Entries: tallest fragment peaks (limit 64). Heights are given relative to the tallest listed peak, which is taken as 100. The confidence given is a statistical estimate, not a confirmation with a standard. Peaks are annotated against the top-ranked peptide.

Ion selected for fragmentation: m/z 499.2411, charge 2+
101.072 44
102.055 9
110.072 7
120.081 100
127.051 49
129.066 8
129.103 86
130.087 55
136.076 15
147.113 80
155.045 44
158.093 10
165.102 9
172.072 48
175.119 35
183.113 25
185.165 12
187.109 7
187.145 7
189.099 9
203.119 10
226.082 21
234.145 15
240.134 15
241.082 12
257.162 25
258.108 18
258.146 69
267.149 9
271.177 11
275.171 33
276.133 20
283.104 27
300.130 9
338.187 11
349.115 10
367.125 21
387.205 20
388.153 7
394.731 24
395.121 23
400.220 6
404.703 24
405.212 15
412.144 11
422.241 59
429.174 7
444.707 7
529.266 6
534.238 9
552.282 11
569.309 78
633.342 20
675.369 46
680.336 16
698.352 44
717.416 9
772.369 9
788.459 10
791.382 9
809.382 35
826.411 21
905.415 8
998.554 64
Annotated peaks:
- 147.113: y1 +K
- 275.171: y2 +Q
- 422.241: y3 +F
- 569.309: y4 +F
- 698.352: y5 +E
- 826.411: y6 +Q
- 172.072: b2 +GN
- 300.130: b3 +Q
- 429.174: b4 +E
- 129.103: y1-H2O
- 130.087: y1-NH3
- 257.162: y2-H2O
- 258.146: y2-NH3
- 405.212: y3-NH3
- 552.282: y4-NH3
- 680.336: y5-H2O
- 809.382: y6-NH3
- 404.703: y6-H2O 2+
- 155.045: b2-NH3
- 283.104: b3-NH3
- 412.144: b4-NH3
- 258.108: int. QE
- 276.133: int. FQ
- 101.072: Q immonium
- 102.055: E immonium
- 120.081: F immonium
Leading candidate: GNQEFFQK (99%)
Mods: none
Theoretical neutral mass: 996.4665 Da
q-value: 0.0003
From protein: Alanine aminotransferase, putative (TB927.1.3950, Q4GYI2)
Residues: 68-75
Organism: Trypanosoma brucei
Measured neutral mass: 996.468 Da
Order taken from the database: G1-N2

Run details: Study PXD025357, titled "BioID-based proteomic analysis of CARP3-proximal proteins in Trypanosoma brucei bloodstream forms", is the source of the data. Origin (species): Trypanosoma brucei. The proteins were cleaved with trypsin. Source instrument: Q Exactive. Peaks come from MaxQuant's processed lists, in which most multiply charged fragments are given as 1+.